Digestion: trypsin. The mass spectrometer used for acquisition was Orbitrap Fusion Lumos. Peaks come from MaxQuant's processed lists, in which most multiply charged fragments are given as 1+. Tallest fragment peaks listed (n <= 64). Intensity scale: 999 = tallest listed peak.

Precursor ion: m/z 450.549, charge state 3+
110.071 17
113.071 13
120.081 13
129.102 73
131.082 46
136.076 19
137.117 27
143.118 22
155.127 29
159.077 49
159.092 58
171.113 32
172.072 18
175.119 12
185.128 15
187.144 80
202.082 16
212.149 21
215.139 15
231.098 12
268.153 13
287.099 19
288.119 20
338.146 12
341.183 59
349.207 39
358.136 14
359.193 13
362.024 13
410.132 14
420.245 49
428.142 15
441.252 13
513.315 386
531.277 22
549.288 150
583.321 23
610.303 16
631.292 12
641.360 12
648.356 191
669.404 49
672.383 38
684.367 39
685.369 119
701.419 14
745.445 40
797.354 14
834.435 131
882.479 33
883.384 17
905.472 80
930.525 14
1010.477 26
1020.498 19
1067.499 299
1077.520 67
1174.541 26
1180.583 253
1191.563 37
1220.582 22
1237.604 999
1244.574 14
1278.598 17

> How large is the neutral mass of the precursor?
1348.625 Da, where the mass equals 3 times (m/z − 1.00728).

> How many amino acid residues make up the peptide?
The peptide has 13 residues.

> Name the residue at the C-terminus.
Residue: lysine (K).

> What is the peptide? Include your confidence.
ASNGDAWVEAHGK[Label:13C(6)15N(2)]
Reliability: 99%
Other candidates: none

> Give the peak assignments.
y1 155.127, y2 212.149, y3 349.207, y4 420.245, y5 549.288, y6 648.356, y7 834.435, y8 905.472, y9 1020.498, y10 1077.520, y11 1191.563, y12 1278.598, b2 159.077, y1-H2O 137.117, y5-H2O 531.277, y11-NH3 1174.541, y12-NH3^2 631.292, b5-NH3 428.142, a2 131.082, int(NGD) 287.099, int(EAH) 338.146, int(NGDA) 358.136, Imm-H 110.071, Imm-W 159.092

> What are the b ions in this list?
b2.